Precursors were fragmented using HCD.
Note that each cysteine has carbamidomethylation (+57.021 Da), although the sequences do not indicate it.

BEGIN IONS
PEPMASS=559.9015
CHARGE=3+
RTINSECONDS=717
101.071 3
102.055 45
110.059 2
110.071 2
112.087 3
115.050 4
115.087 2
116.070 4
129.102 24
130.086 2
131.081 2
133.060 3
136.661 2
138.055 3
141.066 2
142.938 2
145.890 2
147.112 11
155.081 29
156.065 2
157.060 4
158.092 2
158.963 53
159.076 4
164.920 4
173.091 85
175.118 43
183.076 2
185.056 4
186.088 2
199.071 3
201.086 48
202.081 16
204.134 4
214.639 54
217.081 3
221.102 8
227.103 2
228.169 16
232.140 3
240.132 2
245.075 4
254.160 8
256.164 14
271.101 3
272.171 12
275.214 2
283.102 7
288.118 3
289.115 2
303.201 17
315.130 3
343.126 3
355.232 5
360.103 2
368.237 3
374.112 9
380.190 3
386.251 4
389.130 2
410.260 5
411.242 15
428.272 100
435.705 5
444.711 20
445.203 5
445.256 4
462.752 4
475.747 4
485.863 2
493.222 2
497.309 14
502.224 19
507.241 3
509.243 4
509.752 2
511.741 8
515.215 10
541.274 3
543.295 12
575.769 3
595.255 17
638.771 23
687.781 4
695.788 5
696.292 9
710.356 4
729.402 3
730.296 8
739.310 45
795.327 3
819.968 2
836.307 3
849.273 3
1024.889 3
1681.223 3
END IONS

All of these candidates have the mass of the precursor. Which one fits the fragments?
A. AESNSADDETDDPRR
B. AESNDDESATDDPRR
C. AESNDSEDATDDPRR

Best fit: A

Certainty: high, 99%
What each peak is: 102.055 imm E | 112.087 imm R-NH3 | 131.081 int. SA-CO | 141.066 int. SA-H2O | 158.092 y1-NH3 | 159.076 int. SA | 173.091 a2 | 175.118 y1 | 183.076 b2-H2O | 199.071 int. ES-H2O | 201.086 b2 | 202.081 int. SN | 214.639 y3^2 | 217.081 int. ES | 245.075 int. DE | 254.160 int. PR | 271.101 int. SNS-H2O | 288.118 b3 | 289.115 int. SNS | 360.103 int. DDE | 380.190 y6^2 | 389.130 int. SADD | 410.260 y3-H2O | 411.242 y3-NH3 | 428.272 y3 | 435.705 y7-H2O^2 | 444.711 y7^2 | 493.222 y8-H2O^2 | 502.224 y8^2 | 543.295 y4 | 595.255 y10^2 | 638.771 y11^2 | 695.788 y12^2 | 730.296 y13-H2O^2 | 739.310 y13^2